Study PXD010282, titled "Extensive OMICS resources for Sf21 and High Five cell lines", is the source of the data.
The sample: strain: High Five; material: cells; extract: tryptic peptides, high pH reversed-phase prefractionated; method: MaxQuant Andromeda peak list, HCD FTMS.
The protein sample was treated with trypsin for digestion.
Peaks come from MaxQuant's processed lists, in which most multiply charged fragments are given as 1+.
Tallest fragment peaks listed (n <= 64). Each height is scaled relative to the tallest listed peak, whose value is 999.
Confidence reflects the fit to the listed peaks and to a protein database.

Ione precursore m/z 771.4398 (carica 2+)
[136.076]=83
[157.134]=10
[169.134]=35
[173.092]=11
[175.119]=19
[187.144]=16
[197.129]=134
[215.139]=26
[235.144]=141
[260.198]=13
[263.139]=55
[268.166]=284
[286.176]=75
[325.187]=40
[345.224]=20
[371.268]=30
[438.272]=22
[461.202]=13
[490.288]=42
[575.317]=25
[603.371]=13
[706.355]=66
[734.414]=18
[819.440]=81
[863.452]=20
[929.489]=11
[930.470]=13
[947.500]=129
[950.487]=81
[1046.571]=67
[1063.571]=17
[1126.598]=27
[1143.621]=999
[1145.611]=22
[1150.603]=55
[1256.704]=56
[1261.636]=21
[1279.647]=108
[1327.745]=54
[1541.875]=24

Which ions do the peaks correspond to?
175.119 (y1), 345.224 (y3), 575.317 (y5), 706.355 (y6), 819.440 (y7), 947.500 (y8), 1046.571 (y9), 1143.621 (y10), 1256.704 (y11), 1327.745 (y12), 215.139 (b2), 286.176 (b3), 929.489 (y8-H2O), 930.470 (y8-NH3), 1126.598 (y10-NH3), 197.129 (b2-H2O), 268.166 (b3-H2O), 187.144 (a2), 1541.875 (p), 173.092 (internal TA), 325.187 (internal PVQ), 438.272 (internal LPVQ)

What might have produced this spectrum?
- LTALPVQLMTEAVR: 0.99

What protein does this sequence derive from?
Double-strand break repair protein (LOC113508569, A0A7E5X4T8, Trichoplusia ni), residues 441 to 454.